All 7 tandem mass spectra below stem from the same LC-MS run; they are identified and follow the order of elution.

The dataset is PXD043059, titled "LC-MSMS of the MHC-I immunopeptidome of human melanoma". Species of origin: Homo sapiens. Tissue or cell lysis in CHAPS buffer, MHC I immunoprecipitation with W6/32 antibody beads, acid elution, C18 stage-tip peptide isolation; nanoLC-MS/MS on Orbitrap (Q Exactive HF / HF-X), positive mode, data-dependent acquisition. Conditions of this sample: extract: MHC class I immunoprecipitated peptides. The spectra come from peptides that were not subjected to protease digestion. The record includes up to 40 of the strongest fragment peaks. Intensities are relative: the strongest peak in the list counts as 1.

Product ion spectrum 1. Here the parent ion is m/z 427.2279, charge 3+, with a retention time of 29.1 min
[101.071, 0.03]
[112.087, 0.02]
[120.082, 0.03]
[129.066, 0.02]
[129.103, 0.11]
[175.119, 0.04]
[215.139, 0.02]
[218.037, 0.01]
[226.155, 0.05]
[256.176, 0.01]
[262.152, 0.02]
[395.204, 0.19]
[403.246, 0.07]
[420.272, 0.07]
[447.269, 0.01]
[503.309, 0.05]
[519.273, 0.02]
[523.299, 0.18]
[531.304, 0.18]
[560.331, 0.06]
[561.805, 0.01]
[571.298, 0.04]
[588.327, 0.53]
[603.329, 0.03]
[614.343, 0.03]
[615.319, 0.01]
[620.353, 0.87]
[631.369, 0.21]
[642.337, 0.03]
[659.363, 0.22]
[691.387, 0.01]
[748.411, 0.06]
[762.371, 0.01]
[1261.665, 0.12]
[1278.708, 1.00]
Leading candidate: ELFKDAEGKSR
Conf.: 90%
Modified residues: none
Source protein: Myelin expression factor 2 (MYEF2, Q9P2K5)
Annotation:
[101.071, 0.03] (unknown)
[112.087, 0.02] (immonium R-NH3)
[120.082, 0.03] (immonium F)
[129.066, 0.02] (unknown)
[129.103, 0.11] (unknown)
[175.119, 0.04] (y1)
[215.139, 0.02] (a2)
[218.037, 0.01] (unknown)
[226.155, 0.05] (unknown)
[256.176, 0.01] (unknown)
[262.152, 0.02] (y2)
[395.204, 0.19] (unknown)
[403.246, 0.07] (unknown)
[420.272, 0.07] (unknown)
[447.269, 0.01] (y4)
[503.309, 0.05] (unknown)
[519.273, 0.02] (y9++)
[523.299, 0.18] (unknown)
[531.304, 0.18] (unknown)
[560.331, 0.06] (unknown)
[561.805, 0.01] (unknown)
[571.298, 0.04] (unknown)
[588.327, 0.53] (unknown)
[603.329, 0.03] (unknown)
[614.343, 0.03] (unknown)
[615.319, 0.01] (b5-H2O)
[620.353, 0.87] (unknown)
[631.369, 0.21] (unknown)
[642.337, 0.03] (unknown)
[659.363, 0.22] (unknown)
[691.387, 0.01] (unknown)
[748.411, 0.06] (unknown)
[762.371, 0.01] (y7)
[1261.665, 0.12] (unknown)
[1278.708, 1.00] (unknown)

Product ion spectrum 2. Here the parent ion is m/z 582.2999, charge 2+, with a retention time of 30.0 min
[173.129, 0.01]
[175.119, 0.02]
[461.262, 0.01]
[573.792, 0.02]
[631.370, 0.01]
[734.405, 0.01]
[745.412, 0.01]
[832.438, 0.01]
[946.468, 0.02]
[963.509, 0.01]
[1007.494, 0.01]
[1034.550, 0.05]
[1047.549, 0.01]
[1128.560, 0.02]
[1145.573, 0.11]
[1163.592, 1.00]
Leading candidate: EANSNAVRFR
Conf.: 90%
Modified residues: none
Source protein: Condensin complex subunit 3 (NCAPG, Q9BPX3)
Annotation:
[173.129, 0.01] (unknown)
[175.119, 0.02] (y1)
[461.262, 0.01] (y3-NH3)
[573.792, 0.02] (p-NH3++)
[631.370, 0.01] (y5-NH3)
[734.405, 0.01] (unknown)
[745.412, 0.01] (y6-NH3)
[832.438, 0.01] (y7-NH3)
[946.468, 0.02] (y8-NH3)
[963.509, 0.01] (y8)
[1007.494, 0.01] (unknown)
[1034.550, 0.05] (y9)
[1047.549, 0.01] (unknown)
[1128.560, 0.02] (unknown)
[1145.573, 0.11] (unknown)
[1163.592, 1.00] (p)

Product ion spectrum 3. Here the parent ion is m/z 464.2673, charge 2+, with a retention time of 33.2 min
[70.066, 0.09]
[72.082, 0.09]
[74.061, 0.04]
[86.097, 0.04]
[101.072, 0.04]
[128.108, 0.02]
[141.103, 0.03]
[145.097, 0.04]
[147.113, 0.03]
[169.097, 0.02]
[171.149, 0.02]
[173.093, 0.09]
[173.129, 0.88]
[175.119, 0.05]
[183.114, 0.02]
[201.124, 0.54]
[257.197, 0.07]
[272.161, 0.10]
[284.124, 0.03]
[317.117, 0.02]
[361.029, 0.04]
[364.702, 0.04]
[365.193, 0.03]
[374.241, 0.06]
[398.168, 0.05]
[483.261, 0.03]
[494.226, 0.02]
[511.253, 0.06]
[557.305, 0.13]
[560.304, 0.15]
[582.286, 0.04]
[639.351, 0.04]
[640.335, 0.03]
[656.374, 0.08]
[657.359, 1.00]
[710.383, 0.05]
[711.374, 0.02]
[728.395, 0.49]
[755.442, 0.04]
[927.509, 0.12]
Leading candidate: TAVVSTPPR
Conf.: 98%
Modified residues: none
Source protein: Threonine--tRNA ligase, mitochondrial (TARS2, Q9BW92)
Annotation:
[70.066, 0.09] (immonium P)
[72.082, 0.09] (immonium V)
[74.061, 0.04] (a1)
[86.097, 0.04] (unknown)
[101.072, 0.04] (unknown)
[128.108, 0.02] (unknown)
[141.103, 0.03] (unknown)
[145.097, 0.04] (a2)
[147.113, 0.03] (unknown)
[169.097, 0.02] (unknown)
[171.149, 0.02] (unknown)
[173.093, 0.09] (b2)
[173.129, 0.88] (unknown)
[175.119, 0.05] (y1)
[183.114, 0.02] (unknown)
[201.124, 0.54] (unknown)
[257.197, 0.07] (unknown)
[272.161, 0.10] (b3)
[284.124, 0.03] (unknown)
[317.117, 0.02] (unknown)
[361.029, 0.04] (unknown)
[364.702, 0.04] (unknown)
[365.193, 0.03] (unknown)
[374.241, 0.06] (unknown)
[398.168, 0.05] (unknown)
[483.261, 0.03] (unknown)
[494.226, 0.02] (unknown)
[511.253, 0.06] (unknown)
[557.305, 0.13] (y5)
[560.304, 0.15] (unknown)
[582.286, 0.04] (unknown)
[639.351, 0.04] (y6-NH3)
[640.335, 0.03] (unknown)
[656.374, 0.08] (unknown)
[657.359, 1.00] (unknown)
[710.383, 0.05] (unknown)
[711.374, 0.02] (unknown)
[728.395, 0.49] (unknown)
[755.442, 0.04] (y7)
[927.509, 0.12] (unknown)

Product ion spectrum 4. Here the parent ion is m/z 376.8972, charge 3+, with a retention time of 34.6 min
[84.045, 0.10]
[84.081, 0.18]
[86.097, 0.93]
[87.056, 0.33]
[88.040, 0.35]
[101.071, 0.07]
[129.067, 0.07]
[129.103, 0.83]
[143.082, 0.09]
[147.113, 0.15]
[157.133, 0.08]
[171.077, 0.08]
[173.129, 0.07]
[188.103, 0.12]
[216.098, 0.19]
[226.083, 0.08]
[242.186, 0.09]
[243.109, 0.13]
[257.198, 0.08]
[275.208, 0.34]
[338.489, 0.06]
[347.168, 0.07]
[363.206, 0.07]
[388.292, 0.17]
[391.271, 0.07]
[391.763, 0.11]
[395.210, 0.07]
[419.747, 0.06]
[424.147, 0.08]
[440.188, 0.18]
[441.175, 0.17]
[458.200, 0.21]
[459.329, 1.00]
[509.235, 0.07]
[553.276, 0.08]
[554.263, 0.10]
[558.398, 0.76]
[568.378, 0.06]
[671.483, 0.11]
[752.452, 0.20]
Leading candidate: NTNQIVAIKK
Conf.: 99%
Modified residues: none
Source protein: Cyclin-dependent kinase 7 (CDK7, P50613)
Annotation:
[84.045, 0.10] (immonium Q-NH3)
[84.081, 0.18] (immonium K-NH3)
[86.097, 0.93] (immonium L/I)
[87.056, 0.33] (a1)
[88.040, 0.35] (unknown)
[101.071, 0.07] (immonium Q)
[129.067, 0.07] (unknown)
[129.103, 0.83] (y1-H2O)
[143.082, 0.09] (unknown)
[147.113, 0.15] (y1)
[157.133, 0.08] (unknown)
[171.077, 0.08] (unknown)
[173.129, 0.07] (unknown)
[188.103, 0.12] (a2)
[216.098, 0.19] (b2)
[226.083, 0.08] (unknown)
[242.186, 0.09] (int IK)
[243.109, 0.13] (int NQ)
[257.198, 0.08] (y2-H2O)
[275.208, 0.34] (y2)
[338.489, 0.06] (unknown)
[347.168, 0.07] (unknown)
[363.206, 0.07] (unknown)
[388.292, 0.17] (y3)
[391.271, 0.07] (unknown)
[391.763, 0.11] (y7-NH3++)
[395.210, 0.07] (unknown)
[419.747, 0.06] (unknown)
[424.147, 0.08] (unknown)
[440.188, 0.18] (b4-H2O)
[441.175, 0.17] (b4-NH3)
[458.200, 0.21] (b4)
[459.329, 1.00] (y4)
[509.235, 0.07] (unknown)
[553.276, 0.08] (b5-H2O)
[554.263, 0.10] (b5-NH3)
[558.398, 0.76] (y5)
[568.378, 0.06] (unknown)
[671.483, 0.11] (y6)
[752.452, 0.20] (unknown)

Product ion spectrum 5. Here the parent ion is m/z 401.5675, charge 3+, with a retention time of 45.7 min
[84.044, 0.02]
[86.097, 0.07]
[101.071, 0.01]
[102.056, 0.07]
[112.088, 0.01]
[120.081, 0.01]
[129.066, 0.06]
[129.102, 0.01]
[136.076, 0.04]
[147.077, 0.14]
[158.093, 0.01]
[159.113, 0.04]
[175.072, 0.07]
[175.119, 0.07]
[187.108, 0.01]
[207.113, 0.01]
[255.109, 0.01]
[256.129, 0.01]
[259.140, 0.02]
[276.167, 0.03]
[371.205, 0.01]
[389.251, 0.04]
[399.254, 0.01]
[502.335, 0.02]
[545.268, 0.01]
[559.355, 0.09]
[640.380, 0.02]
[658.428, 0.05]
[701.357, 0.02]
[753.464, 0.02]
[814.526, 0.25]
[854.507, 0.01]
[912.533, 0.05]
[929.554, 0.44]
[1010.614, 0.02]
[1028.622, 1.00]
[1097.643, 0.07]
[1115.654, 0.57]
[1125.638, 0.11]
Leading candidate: SSVDRVGLITR
Conf.: 99%
Modified residues: none
Source protein: Nitric oxide synthase-interacting protein (NOSIP, Q9Y314)
Annotation:
[84.044, 0.02] (unknown)
[86.097, 0.07] (immonium L/I)
[101.071, 0.01] (unknown)
[102.056, 0.07] (unknown)
[112.088, 0.01] (immonium R-NH3)
[120.081, 0.01] (unknown)
[129.066, 0.06] (unknown)
[129.102, 0.01] (unknown)
[136.076, 0.04] (unknown)
[147.077, 0.14] (a2)
[158.093, 0.01] (y1-NH3)
[159.113, 0.04] (int SV-CO)
[175.072, 0.07] (b2)
[175.119, 0.07] (y1)
[187.108, 0.01] (int SV)
[207.113, 0.01] (unknown)
[255.109, 0.01] (unknown)
[256.129, 0.01] (b3-H2O)
[259.140, 0.02] (y2-NH3)
[276.167, 0.03] (y2)
[371.205, 0.01] (int VDR)
[389.251, 0.04] (y3)
[399.254, 0.01] (y7-NH3++)
[502.335, 0.02] (y4)
[545.268, 0.01] (b5)
[559.355, 0.09] (y5)
[640.380, 0.02] (unknown)
[658.428, 0.05] (y6)
[701.357, 0.02] (b7)
[753.464, 0.02] (unknown)
[814.526, 0.25] (y7)
[854.507, 0.01] (unknown)
[912.533, 0.05] (y8-NH3)
[929.554, 0.44] (y8)
[1010.614, 0.02] (y9-H2O)
[1028.622, 1.00] (y9)
[1097.643, 0.07] (y10-H2O)
[1115.654, 0.57] (y10)
[1125.638, 0.11] (unknown)

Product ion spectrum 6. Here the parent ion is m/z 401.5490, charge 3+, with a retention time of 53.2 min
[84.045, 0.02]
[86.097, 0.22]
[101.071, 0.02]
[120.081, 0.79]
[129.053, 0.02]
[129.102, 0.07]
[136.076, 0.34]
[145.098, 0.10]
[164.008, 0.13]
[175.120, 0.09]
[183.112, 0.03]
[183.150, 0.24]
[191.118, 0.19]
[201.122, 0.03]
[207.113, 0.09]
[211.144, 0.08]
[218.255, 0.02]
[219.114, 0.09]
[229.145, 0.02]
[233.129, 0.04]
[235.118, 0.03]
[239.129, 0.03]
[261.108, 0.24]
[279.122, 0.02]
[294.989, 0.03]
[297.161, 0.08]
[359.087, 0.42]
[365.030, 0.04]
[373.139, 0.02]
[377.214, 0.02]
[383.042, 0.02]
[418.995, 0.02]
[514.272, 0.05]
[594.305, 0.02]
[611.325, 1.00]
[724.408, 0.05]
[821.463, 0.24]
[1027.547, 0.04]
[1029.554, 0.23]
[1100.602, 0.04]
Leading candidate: FAYPIPHTTR
Conf.: 99%
Modified residues: none
Source protein: Peripheral plasma membrane protein CASK (CASK, O14936)
Annotation:
[84.045, 0.02] (unknown)
[86.097, 0.22] (immonium L/I)
[101.071, 0.02] (unknown)
[120.081, 0.79] (immonium F)
[129.053, 0.02] (unknown)
[129.102, 0.07] (unknown)
[136.076, 0.34] (immonium Y)
[145.098, 0.10] (unknown)
[164.008, 0.13] (unknown)
[175.120, 0.09] (y1)
[183.112, 0.03] (unknown)
[183.150, 0.24] (int PI-CO)
[191.118, 0.19] (a2)
[201.122, 0.03] (unknown)
[207.113, 0.09] (unknown)
[211.144, 0.08] (int PI)
[218.255, 0.02] (unknown)
[219.114, 0.09] (b2)
[229.145, 0.02] (unknown)
[233.129, 0.04] (unknown)
[235.118, 0.03] (int PH)
[239.129, 0.03] (unknown)
[261.108, 0.24] (unknown)
[279.122, 0.02] (unknown)
[294.989, 0.03] (unknown)
[297.161, 0.08] (y5-H2O++)
[359.087, 0.42] (unknown)
[365.030, 0.04] (unknown)
[373.139, 0.02] (unknown)
[377.214, 0.02] (y3)
[383.042, 0.02] (unknown)
[418.995, 0.02] (unknown)
[514.272, 0.05] (y4)
[594.305, 0.02] (y5-NH3)
[611.325, 1.00] (y5)
[724.408, 0.05] (y6)
[821.463, 0.24] (y7)
[1027.547, 0.04] (unknown)
[1029.554, 0.23] (unknown)
[1100.602, 0.04] (unknown)

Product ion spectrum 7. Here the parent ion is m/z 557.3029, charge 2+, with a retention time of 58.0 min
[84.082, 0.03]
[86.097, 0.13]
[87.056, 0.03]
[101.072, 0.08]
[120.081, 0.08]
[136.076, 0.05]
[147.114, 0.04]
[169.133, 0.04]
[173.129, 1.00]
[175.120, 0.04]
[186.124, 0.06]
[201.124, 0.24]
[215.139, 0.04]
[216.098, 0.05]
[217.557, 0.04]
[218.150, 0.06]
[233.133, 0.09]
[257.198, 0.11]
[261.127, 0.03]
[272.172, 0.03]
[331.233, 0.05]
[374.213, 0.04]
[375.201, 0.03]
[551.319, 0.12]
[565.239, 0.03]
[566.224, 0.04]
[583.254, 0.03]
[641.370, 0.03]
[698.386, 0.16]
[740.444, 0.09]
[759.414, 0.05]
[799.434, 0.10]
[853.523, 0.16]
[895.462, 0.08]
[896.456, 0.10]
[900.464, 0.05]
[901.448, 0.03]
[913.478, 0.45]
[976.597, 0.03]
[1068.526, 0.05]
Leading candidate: TVNTFGYIAK
Conf.: 99%
Modified residues: none
Source protein: Splicing factor 3B subunit 1 (SF3B1, O75533)
Annotation:
[84.082, 0.03] (immonium K-NH3)
[86.097, 0.13] (immonium L/I)
[87.056, 0.03] (immonium N)
[101.072, 0.08] (unknown)
[120.081, 0.08] (immonium F)
[136.076, 0.05] (immonium Y)
[147.114, 0.04] (y1)
[169.133, 0.04] (unknown)
[173.129, 1.00] (a2)
[175.120, 0.04] (unknown)
[186.124, 0.06] (unknown)
[201.124, 0.24] (b2)
[215.139, 0.04] (unknown)
[216.098, 0.05] (int NT)
[217.557, 0.04] (unknown)
[218.150, 0.06] (y2)
[233.133, 0.09] (unknown)
[257.198, 0.11] (unknown)
[261.127, 0.03] (unknown)
[272.172, 0.03] (unknown)
[331.233, 0.05] (y3)
[374.213, 0.04] (unknown)
[375.201, 0.03] (unknown)
[551.319, 0.12] (y5)
[565.239, 0.03] (unknown)
[566.224, 0.04] (unknown)
[583.254, 0.03] (unknown)
[641.370, 0.03] (unknown)
[698.386, 0.16] (y6)
[740.444, 0.09] (unknown)
[759.414, 0.05] (unknown)
[799.434, 0.10] (y7)
[853.523, 0.16] (unknown)
[895.462, 0.08] (y8-H2O)
[896.456, 0.10] (b8)
[900.464, 0.05] (unknown)
[901.448, 0.03] (unknown)
[913.478, 0.45] (y8)
[976.597, 0.03] (unknown)
[1068.526, 0.05] (unknown)